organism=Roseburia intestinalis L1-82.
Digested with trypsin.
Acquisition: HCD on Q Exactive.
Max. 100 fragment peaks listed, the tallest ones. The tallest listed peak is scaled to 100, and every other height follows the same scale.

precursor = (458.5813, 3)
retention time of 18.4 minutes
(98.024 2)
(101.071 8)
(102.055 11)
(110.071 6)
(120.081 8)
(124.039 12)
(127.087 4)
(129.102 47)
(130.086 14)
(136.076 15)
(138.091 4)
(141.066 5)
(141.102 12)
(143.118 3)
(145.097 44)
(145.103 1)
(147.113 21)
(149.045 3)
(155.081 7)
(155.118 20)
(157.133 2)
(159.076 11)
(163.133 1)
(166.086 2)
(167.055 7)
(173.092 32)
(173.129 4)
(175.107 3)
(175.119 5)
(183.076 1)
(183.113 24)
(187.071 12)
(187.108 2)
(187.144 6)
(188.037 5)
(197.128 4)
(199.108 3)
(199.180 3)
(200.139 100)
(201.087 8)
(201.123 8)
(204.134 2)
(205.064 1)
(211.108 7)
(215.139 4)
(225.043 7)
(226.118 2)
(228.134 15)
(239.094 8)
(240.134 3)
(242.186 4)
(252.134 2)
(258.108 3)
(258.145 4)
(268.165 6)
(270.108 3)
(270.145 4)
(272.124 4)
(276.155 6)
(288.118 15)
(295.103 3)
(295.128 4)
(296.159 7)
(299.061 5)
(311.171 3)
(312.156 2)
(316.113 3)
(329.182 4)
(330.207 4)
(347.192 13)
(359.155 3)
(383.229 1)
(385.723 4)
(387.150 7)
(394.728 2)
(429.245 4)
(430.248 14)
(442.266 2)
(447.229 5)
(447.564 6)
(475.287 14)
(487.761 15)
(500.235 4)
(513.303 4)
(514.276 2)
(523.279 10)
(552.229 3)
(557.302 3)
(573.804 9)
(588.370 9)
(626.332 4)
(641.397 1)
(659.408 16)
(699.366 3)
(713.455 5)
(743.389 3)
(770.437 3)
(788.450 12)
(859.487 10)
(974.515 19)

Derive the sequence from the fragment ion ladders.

Charge 3+ and m/z 458.5813 put the neutral mass of the precursor at 1372.722 Da.

y ions read from the C-terminal end; the starting point is water plus a proton (19.018):
y1 147.113: +128.095 = K
y2 276.155: +129.042 = E
y3 347.192: +71.037 = A
y4 475.287: +128.095 = K
y5 588.370: +113.083 = L/I
y6 659.408: +71.038 = A
y7 788.450: +129.042 = E
y8 859.487: +71.037 = A
y9 974.515: +115.028 = D
Remainder from the last y ion to MH+: 399.21 = an unresolved gap

Start at 1.007 (a proton) and follow the b series from the N-terminus:
b2 228.134: +227.127 = possibly A + R, or L/I + N, or Q + V
b3 329.182: +101.048 = T

From b 329.182, y 974.515 and the neutral mass: 71.04 = A

What the steps support is [227.127 Da]TADAEALKAEK; they leave the rest open. I and L are not distinguished.

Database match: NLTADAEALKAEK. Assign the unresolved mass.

227.127 Da is NL, whose residues add up to 227.127.
The whole peptide comes to 1372.720 Da, against 1372.722 measured.

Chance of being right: 99%
Peak annotations:
200.139: a2
129.102: y1-H2O
147.113: y1
974.515: y9
659.408: y6
288.118: internal TAD
228.134: b2
487.761: y9++
475.287: y4
130.086: y1-NH3
430.248: y8++
347.192: y3
788.450: y7
102.055: Imm-E
859.487: y8
523.279: y10++
588.370: y5
573.804: y11++
211.108: b2-NH3
387.150: internal ADAE
276.155: y2
329.182: b3
385.723: y7-H2O++
330.207: y6++
258.145: y2-H2O
272.124: internal AEA
258.108: internal ADA
316.113: internal DAE
270.108: internal TAD-H2O
311.171: b3-H2O
770.437: y7-H2O
359.155: internal TADA
312.156: b3-NH3
394.728: y7++
442.266: internal EALK
514.276: b10++
641.397: y6-H2O